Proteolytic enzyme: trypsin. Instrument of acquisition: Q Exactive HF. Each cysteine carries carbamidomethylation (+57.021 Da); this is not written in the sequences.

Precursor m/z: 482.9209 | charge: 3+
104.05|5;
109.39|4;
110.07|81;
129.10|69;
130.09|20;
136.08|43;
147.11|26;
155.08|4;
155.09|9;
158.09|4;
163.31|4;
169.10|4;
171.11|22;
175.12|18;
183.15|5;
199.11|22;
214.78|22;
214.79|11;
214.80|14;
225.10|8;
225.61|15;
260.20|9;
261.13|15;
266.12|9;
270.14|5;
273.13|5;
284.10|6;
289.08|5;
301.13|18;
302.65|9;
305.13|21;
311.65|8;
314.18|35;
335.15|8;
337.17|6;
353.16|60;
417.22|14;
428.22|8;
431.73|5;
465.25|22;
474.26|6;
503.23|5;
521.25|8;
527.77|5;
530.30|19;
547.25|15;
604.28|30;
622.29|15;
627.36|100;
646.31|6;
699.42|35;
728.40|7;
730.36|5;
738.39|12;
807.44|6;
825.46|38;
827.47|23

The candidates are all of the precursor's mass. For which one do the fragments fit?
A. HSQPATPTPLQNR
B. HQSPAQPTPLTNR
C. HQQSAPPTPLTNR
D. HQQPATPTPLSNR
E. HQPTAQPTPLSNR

It's A: HSQPATPTPLQNR. In terms of matched b and y ions, the counts are 14 for A, 6 for B, 2 for C, 2 for D and 2 for E.

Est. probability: 0.99
Annotation: immonium H at 110.07, y1-NH3+ at 158.09, internal PA at 169.10, internal TP-CO at 171.11, y1+ at 175.12, internal TP at 199.11, b2+ at 225.10, b4++ at 225.61, b5++ at 261.13, internal PAT at 270.14, b6-H2O++ at 302.65, b6++ at 311.65, y5++ at 314.18, b3-H2O+ at 335.15, b3+ at 353.16, y3+ at 417.22, b5-H2O+ at 503.23, b5+ at 521.25, y4+ at 530.30, b6-H2O+ at 604.28, b6+ at 622.29, y5+ at 627.36, y6+ at 728.40, y7-H2O+ at 807.44, y7+ at 825.46